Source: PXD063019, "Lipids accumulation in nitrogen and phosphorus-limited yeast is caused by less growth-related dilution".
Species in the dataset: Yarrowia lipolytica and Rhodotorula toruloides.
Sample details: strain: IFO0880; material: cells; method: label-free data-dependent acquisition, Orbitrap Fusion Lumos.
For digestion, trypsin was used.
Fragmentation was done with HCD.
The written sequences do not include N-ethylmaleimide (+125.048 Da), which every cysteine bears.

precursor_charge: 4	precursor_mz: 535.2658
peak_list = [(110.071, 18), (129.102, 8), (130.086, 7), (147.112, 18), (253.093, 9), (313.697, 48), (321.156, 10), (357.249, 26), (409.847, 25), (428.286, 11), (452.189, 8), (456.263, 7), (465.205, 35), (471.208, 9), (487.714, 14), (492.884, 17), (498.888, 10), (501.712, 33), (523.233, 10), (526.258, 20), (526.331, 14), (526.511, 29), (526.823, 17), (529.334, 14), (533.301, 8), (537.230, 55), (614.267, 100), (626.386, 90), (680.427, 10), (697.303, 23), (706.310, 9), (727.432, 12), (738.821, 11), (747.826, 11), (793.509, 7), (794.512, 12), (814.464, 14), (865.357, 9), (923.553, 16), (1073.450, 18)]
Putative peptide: HDAQHFEHAPGPSTPTAPIK, probability 99%
Elemental formula: C95H140N28O29 | Monoisotopic mass: 2137.0341 Da | Bonds covered: 13 of 19 | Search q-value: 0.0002 | Precursor neutral mass: 2137.034 Da | Residues whose order the peaks leave open: H1-D2, A3-Q4, H5-E7, P10-G11, P18-I19
Interpreted peaks: y1 at 147.112, y3 at 357.249, y4 at 428.286, y5 at 529.334, y6 at 626.386, y6++ at 313.697, y7 at 727.432, y8 at 814.464, y9++ at 456.263, y11++ at 533.301, b2 at 253.093, b4 at 452.189, b7 at 865.357, b8++ at 501.712, b9 at 1073.450, b9++ at 537.230, b11++ at 614.267, b11+++ at 409.847, b13++ at 706.310, b13+++ at 471.208, y1-H2O at 129.102, y1-NH3 at 130.086, b13-H2O++ at 697.303, b14-H2O++ at 747.826, immonium H at 110.071